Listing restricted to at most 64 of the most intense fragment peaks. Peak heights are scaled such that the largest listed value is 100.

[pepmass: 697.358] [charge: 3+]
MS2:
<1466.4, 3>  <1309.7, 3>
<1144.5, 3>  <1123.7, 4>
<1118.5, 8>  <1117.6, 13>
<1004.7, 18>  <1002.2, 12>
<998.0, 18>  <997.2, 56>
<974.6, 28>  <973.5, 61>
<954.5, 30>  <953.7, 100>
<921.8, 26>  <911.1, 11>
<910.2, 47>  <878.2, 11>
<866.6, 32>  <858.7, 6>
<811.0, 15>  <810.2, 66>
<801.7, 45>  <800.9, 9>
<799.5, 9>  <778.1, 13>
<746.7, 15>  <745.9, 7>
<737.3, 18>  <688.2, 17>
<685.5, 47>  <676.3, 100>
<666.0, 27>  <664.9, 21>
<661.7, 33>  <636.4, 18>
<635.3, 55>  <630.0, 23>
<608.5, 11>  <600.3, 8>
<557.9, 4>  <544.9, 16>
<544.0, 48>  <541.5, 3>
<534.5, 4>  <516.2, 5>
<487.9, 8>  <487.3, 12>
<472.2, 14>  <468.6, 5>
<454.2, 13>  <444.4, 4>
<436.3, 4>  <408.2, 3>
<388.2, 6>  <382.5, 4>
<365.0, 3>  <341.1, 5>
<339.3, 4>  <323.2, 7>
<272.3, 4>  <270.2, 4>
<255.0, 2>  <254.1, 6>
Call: PSSSIQQM[Oxidation]EIPLKPAYER 99%
Modified residues: oxidation on M8 | Molecular formula: C91H148N24O30S | Calculated monoisotopic mass: 2089.0514 Da | Intensity explained: 54% | Taxon: Homo sapiens | Precursor neutral mass: 2089.052 Da
Fragment matches:
y5: 635.3
y6 2+ +K: 382.5
y8 +PL: 973.5
y8 2+: 487.3
y9 2+ +I: 544.0
y10 2+ +E: 608.5
y12 2+ +QM[Oxidation]: 745.9
y13 2+ +Q: 810.2
y14 2+ +I: 866.6
y15 2+ +S: 910.2
y16 2+ +S: 953.7
y17 2+ +S: 997.2
b3 +PSS: 272.3
b5 +SI: 472.2
b6 +Q: 600.3
b9 +QM[Oxidation]E: 1004.7
b10 +I: 1117.6
y13-H2O 2+: 800.9
b3-H2O: 254.1
b4-H2O: 341.1
b5-H2O: 454.2
b12-H2O: 1309.7
y12-H2O 2+ or y12-NH3 2+: 737.3
y5 13C: 636.4
y8 13C: 974.6
b10 13C: 1118.5

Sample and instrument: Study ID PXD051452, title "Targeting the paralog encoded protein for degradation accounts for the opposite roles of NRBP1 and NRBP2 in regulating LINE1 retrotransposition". Source organism: Homo sapiens. The study asks how the paralogous pseudokinases NRBP1 and NRBP2 regulate LINE1 retrotransposition. Endogenous NRBP1/2 was immunoprecipitated from MCF-7 cells with an antibody recognising both proteins and compared with a normal rabbit IgG control, in three replicates, to define the interactome. Conditions of this sample: strain: MCF-7; material: cells; extract: immunoprecipitate, in-gel trypsin digest. The protease used was trypsin. MS2 resolution: low (0.5 m/z tolerance).